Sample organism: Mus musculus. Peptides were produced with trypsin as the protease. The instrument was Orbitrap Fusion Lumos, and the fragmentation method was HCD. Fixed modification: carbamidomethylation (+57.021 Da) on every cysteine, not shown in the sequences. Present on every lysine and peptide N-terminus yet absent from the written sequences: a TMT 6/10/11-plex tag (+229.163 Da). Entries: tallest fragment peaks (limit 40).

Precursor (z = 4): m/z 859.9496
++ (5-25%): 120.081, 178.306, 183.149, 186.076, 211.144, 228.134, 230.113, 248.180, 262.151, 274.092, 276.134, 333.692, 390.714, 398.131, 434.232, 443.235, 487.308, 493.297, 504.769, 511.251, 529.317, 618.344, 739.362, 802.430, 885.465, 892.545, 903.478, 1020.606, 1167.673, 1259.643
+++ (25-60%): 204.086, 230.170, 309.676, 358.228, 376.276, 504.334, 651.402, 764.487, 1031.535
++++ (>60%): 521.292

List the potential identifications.
- QYPPSTQVEVQNDGAESPIFQQLFQK: 0.99

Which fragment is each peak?
120.081 immonium F, 183.149 internal PI-CO, 211.144 internal PI, 228.134 internal QV, 230.113 internal TQ, 230.170 intact tag, 276.134 internal FQ, 358.228 b1, 376.276 y1, 487.308 y2-NH3, 493.297 a2, 504.334 y2, 511.251 internal PPSTQ, 521.292 b2, 618.344 b3, 651.402 y3, 764.487 y4, 802.430 b5, 885.465 b6-H2O, 892.545 y5, 903.478 b6, 1020.606 y6, 1031.535 b7, 1167.673 y7, 1259.643 b9

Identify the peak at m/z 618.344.
mz=618.344; ion=b3; description=the first 3 residues (QYP), charge 1+

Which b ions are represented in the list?
b1, b2, b3, b5, b6, b7 and b9.